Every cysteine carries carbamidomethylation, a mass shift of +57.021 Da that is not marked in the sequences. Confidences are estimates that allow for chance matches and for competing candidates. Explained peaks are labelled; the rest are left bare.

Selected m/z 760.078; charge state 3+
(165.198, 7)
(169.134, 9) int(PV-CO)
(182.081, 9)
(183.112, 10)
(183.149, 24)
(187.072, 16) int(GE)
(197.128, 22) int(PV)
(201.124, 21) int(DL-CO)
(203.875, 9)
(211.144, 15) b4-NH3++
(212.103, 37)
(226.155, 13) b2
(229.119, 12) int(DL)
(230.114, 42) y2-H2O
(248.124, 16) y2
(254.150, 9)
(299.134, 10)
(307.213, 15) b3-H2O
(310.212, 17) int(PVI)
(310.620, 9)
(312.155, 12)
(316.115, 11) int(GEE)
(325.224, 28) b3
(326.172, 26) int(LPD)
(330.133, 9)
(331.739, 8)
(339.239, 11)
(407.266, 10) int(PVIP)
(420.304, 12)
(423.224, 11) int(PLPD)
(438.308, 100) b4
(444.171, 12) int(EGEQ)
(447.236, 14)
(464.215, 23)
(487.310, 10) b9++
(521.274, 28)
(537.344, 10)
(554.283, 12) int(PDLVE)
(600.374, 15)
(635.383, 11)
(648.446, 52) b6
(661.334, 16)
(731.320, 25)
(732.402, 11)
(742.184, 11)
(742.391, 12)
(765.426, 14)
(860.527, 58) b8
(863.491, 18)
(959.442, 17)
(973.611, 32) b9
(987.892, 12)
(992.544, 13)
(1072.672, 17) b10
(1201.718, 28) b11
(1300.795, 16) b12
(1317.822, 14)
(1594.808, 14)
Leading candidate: KPVIPLPDLVEVKTGEEGEQT, firm
Elemental formula: C101H168N24O35 | Monoisotopic mass: 2277.2104 Da | Explained intensity: 58% | Cleavages seen: 10 of 20 | Observed mass: 2277.212 Da | Specificity: one end was not made by the enzyme | Order not fixed by the main ion series: K1-P2, P5-L6, P7-D8, K13-E19, Q20-T21

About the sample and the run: The analysed material came from Caenorhabditis elegans. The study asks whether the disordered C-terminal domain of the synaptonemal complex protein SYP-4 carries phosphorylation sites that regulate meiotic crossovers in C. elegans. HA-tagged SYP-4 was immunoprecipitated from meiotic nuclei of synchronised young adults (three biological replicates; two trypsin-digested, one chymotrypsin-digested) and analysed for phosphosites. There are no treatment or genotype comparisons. Recorded for this sample: strain: syp-4::ha(ie29); gfp::cosa-1(meIs8); genotype: HA-tagged SYP-4, GFP-tagged COSA-1; material: meiotic nuclei from germline; time: young adult (48 hours after L1); medium: peptone-enriched nematode growth medium with E. coli OP50; treatment: bait: anti-HA antibody (SYP-4::HA); extract: anti-HA immunoprecipitation, in-gel digestion. Proteolysis was carried out with chymotrypsin.